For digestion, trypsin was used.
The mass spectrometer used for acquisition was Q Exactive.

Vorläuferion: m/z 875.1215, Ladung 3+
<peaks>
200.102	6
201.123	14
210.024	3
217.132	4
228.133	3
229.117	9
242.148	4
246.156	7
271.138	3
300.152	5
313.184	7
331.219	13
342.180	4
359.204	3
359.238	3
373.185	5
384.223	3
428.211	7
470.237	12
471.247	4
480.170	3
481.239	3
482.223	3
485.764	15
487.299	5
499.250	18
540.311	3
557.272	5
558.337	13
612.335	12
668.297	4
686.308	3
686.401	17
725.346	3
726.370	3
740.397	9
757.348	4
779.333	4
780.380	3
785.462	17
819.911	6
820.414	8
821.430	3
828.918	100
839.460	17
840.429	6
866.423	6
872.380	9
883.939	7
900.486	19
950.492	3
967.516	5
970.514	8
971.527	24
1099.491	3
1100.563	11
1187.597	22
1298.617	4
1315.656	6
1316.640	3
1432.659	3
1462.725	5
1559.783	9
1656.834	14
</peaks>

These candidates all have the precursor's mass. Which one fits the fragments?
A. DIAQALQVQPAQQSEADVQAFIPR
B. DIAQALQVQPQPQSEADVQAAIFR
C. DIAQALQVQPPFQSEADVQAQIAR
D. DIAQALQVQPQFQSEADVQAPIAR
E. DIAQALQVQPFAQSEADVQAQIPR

Best fit: C

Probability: 99%
Annotation:
200.102: internal-AQ
201.123: a2
228.133: internal-QV
229.117: b2
242.148: internal-LQ
246.156: y2
271.138: internal-AQA
300.152: b3
313.184: internal-IAQ
342.180: internal-PPF
359.238: y3
373.185: internal-PFQ
384.223: internal-IAQA
428.211: b4
470.237: internal-QPPF
481.239: b5-H2O
482.223: b5-NH3
487.299: y4
499.250: b5
557.272: internal-PPFQS
558.337: y5
612.335: b6
686.308: internal-PPFQSE
686.401: y6
740.397: b7
780.380: y14²⁺
785.462: y7
819.911: y15-H2O²⁺
820.414: y15-NH3²⁺
828.918: y15²⁺
839.460: b8
883.939: y16-H2O²⁺
900.486: y8
950.492: b9-NH3
967.516: b9
971.527: y9
1100.563: y10
1187.597: y11
1298.617: y12-NH3
1315.656: y12
1462.725: y13
1559.783: y14
1656.834: y15